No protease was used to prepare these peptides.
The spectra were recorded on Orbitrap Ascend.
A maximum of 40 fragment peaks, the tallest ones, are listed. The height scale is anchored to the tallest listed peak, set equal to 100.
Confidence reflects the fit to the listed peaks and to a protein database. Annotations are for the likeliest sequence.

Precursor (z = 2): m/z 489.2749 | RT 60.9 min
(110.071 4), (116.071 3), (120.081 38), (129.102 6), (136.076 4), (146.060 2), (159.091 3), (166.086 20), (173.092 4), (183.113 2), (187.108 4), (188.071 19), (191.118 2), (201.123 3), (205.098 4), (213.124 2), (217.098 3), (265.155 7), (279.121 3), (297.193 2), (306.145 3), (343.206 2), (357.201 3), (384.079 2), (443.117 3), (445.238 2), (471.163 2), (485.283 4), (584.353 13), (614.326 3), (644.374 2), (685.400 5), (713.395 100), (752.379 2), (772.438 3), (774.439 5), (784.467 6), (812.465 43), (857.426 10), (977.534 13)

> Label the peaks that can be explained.
120.08	imm(F)
166.09	y_1
187.11	b_2
265.16	y_2
343.21	b_3
357.20	b_7(2+)
485.28	b_5
584.35	b_6
685.40	a_7
713.40	b_7
784.47	a_8
812.47	b_8

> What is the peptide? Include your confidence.
VSRAAVEVF 99%